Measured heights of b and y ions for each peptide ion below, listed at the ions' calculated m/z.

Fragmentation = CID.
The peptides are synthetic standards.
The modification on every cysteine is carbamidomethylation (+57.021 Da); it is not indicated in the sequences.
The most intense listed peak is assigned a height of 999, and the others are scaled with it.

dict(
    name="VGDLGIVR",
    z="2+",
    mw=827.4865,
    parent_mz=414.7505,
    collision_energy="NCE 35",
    peaks=[(444.293, 999, "y4"), (672.404, 360, "y6"), (385.208, 340, "b4"), (729.425, 320, "y7"), (272.124, 310, "b3"), (557.377, 240, "y5"), (387.271, 210, "y3"), (274.187, 180, "y2"), (157.097, 130, "b2"), (175.119, 130, "y1"), (555.314, 90, "b6"), (442.230, 80, "b5"), (654.382, 50, "b7"), (336.706, 40, "y6^2"), (365.216, 30, "y7^2")]
)

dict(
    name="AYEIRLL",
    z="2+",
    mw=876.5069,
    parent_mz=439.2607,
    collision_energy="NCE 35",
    peaks=[(643.414, 999, "y5"), (235.108, 450, "b2"), (514.371, 370, "y4"), (364.150, 200, "b3"), (401.287, 150, "y3"), (403.742, 90, "y6^2"), (746.420, 80, "b6"), (477.234, 50, "b4"), (633.336, 50, "b5"), (245.186, 40, "y2"), (373.713, 40, "b6^2"), (322.211, 30, "y5^2")]
)

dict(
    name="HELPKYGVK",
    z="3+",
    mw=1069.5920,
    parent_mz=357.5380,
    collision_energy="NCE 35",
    peaks=[(466.266, 999, "y4"), (303.203, 529, "y3"), (380.193, 490, "b3"), (462.751, 410, "b8^2"), (467.274, 360, "y8^2"), (147.113, 280, "y1"), (267.109, 280, "b2"), (233.637, 270, "y4^2"), (402.753, 190, "y7^2"), (384.706, 180, "b6^2"), (477.246, 160, "b4"), (605.341, 140, "b5"), (346.211, 130, "y6^2"), (413.216, 120, "b7^2"), (246.181, 90, "y2"), (691.414, 60, "y6"), (239.126, 50, "b4^2"), (594.361, 50, "y5"), (297.684, 10, "y5^2")]
)

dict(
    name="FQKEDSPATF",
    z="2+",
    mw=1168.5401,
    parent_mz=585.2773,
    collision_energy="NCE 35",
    peaks=[(502.738, 999, "b9^2"), (894.420, 500, "y8"), (735.331, 420, "b6"), (435.224, 410, "y4"), (903.421, 380, "b8"), (276.134, 300, "b2"), (267.134, 260, "y2"), (648.299, 250, "b5"), (522.256, 190, "y5"), (1004.468, 120, "b9"), (511.743, 60, "y9^2"), (533.272, 60, "b4"), (766.325, 60, "y7"), (452.214, 40, "b8^2"), (166.086, 30, "y1"), (404.229, 30, "b3"), (832.384, 20, "b7"), (1022.479, 20, "y9")]
)

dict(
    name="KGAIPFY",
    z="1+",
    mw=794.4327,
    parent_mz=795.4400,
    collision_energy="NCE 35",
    peaks=[(370.245, 999, "b4"), (614.366, 440, "b6"), (426.202, 420, "y3"), (539.286, 70, "y4"), (329.150, 40, "y2"), (467.298, 40, "b5"), (257.161, 10, "b3")]
)

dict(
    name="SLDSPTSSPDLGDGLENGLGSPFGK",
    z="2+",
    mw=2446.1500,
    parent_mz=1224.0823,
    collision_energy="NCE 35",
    peaks=[(1672.818, 999, "y17"), (1022.995, 709, "y21^2"), (1347.654, 539, "y14"), (1175.605, 470, "y12"), (1066.511, 410, "y22^2"), (1759.850, 240, "y18"), (592.309, 230, "y6"), (1460.738, 230, "y15"), (775.347, 220, "b8"), (1005.500, 220, "y10"), (448.255, 210, "y4"), (876.457, 200, "y9"), (1100.511, 180, "b11"), (1272.559, 180, "b13"), (762.414, 150, "y8"), (1846.882, 120, "y19"), (987.427, 110, "b10"), (1290.632, 110, "y13"), (1855.856, 90, "b19"), (1442.665, 80, "b15"), (535.287, 70, "y5"), (1157.532, 70, "b12"), (1571.707, 70, "b16"), (1685.750, 70, "b17"), (688.315, 60, "b7"), (1124.024, 60, "y23^2"), (1575.765, 60, "y16"), (1742.771, 60, "b18"), (705.393, 50, "y7"), (836.912, 50, "y17^2"), (601.283, 40, "b6"), (1118.584, 40, "y11"), (1329.580, 40, "b14"), (1912.877, 30, "b20"), (872.400, 20, "b9"), (880.429, 20, "y18^2"), (923.945, 20, "y19^2"), (1947.929, 20, "y20")]
)

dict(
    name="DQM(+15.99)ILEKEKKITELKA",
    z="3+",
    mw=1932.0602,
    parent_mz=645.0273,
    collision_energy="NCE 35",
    peaks=[(802.503, 999, "y7"), (858.466, 965, "b14^2"), (845.495, 440, "y14^2"), (594.372, 390, "y10^2"), (617.296, 271, "b5"), (465.803, 220, "y8^2"), (630.337, 220, "b10^2"), (331.234, 203, "y3"), (715.435, 203, "y12^2"), (771.977, 186, "y13^2"), (530.324, 152, "y9^2"), (674.408, 119, "y6"), (1003.477, 119, "b8"), (244.093, 102, "b2"), (391.128, 102, "b3"), (737.403, 102, "b12^2"), (746.339, 102, "b6"), (504.212, 85, "b4"), (561.324, 85, "y5"), (686.879, 85, "b11^2"), (218.150, 68, "y2"), (401.755, 68, "y7^2"), (658.893, 68, "y11^2"), (566.289, 51, "b9^2"), (874.434, 51, "b7"), (922.514, 51, "b15^2"), (1131.571, 51, "b9"), (460.277, 34, "y4"), (909.524, 34, "y15^2"), (930.598, 34, "y8"), (230.642, 17, "y4^2")]
)

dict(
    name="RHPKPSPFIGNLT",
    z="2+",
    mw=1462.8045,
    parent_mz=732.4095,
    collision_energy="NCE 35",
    peaks=[(672.880, 999, "b12^2"), (616.368, 539, "b5"), (519.315, 440, "b4"), (945.504, 340, "y9"), (664.366, 320, "y6"), (1170.652, 240, "y11"), (294.167, 210, "b2"), (530.806, 200, "b9^2"), (947.521, 170, "b8"), (1060.605, 150, "b9"), (585.830, 130, "y11^2"), (761.419, 130, "y7"), (400.730, 70, "b7^2"), (559.317, 60, "b10^2"), (517.298, 50, "y5"), (703.400, 50, "b6"), (654.359, 40, "y12^2"), (1307.711, 40, "y12"), (1117.626, 30, "b10"), (1231.669, 30, "b11"), (391.220, 20, "b3"), (474.264, 20, "b8^2"), (848.451, 20, "y8"), (1073.599, 20, "y10"), (800.453, 10, "b7")]
)

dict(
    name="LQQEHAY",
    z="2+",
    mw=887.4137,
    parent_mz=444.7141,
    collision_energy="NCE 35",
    peaks=[(647.278, 999, "y5"), (242.150, 509, "b2"), (388.172, 150, "y6^2"), (519.220, 130, "y4"), (354.177, 110, "b6^2"), (370.208, 110, "b3"), (707.347, 110, "b6"), (182.081, 90, "y1"), (390.177, 90, "y3"), (253.118, 80, "y2"), (636.310, 80, "b5"), (775.337, 70, "y6"), (318.659, 40, "b5^2"), (499.251, 40, "b4")]
)

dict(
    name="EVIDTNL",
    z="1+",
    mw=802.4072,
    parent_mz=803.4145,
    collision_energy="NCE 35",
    peaks=[(672.320, 999, "b6"), (558.277, 949, "b5"), (575.304, 460, "y5"), (462.219, 340, "y4"), (457.229, 190, "b4"), (347.193, 100, "y3"), (342.202, 90, "b3"), (674.372, 70, "y6"), (229.118, 50, "b2"), (246.145, 20, "y2")]
)

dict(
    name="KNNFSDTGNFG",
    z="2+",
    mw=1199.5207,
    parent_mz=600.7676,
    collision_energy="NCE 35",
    peaks=[(563.252, 999, "b10^2"), (978.428, 290, "b9"), (591.289, 210, "b5"), (504.257, 140, "b4"), (697.279, 130, "y7"), (706.315, 130, "b6"), (223.108, 120, "y2"), (807.363, 120, "b7"), (495.220, 90, "y5"), (394.172, 40, "y4"), (489.717, 40, "b9^2"), (864.385, 40, "b8"), (844.347, 30, "y8"), (337.151, 20, "y3"), (357.188, 20, "b3"), (610.247, 20, "y6"), (958.390, 10, "y9")]
)

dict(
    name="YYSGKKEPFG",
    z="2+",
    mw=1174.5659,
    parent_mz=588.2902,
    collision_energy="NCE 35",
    peaks=[(849.446, 999, "y8"), (425.227, 879, "y8^2"), (506.759, 440, "y9^2"), (762.414, 250, "y7"), (856.420, 230, "b7"), (320.160, 210, "y3"), (327.134, 210, "b2"), (550.774, 210, "b9^2"), (577.298, 140, "y5"), (300.145, 120, "b5^2"), (223.108, 80, "y2"), (414.166, 80, "b3"), (705.393, 70, "y6"), (449.203, 50, "y4"), (477.240, 50, "b8^2"), (727.377, 50, "b6"), (1012.510, 40, "y9"), (381.711, 30, "y7^2"), (471.187, 30, "b4"), (599.282, 30, "b5"), (353.200, 20, "y6^2")]
)

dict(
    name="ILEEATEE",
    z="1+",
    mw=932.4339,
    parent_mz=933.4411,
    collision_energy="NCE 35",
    peaks=[(786.388, 999, "b7"), (657.345, 300, "b6"), (556.298, 211, "b5"), (578.230, 111, "y5"), (707.273, 100, "y6"), (485.261, 78, "b4"), (449.188, 33, "y4"), (356.218, 22, "b3")]
)

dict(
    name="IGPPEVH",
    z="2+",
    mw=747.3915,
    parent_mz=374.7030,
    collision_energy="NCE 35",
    peaks=[(289.650, 999, "y5^2"), (578.293, 140, "y5"), (635.315, 80, "y6"), (171.113, 50, "b2"), (481.241, 50, "y4"), (318.161, 30, "y6^2"), (255.145, 20, "y2"), (365.218, 20, "b4"), (494.261, 20, "b5"), (268.166, 10, "b3")]
)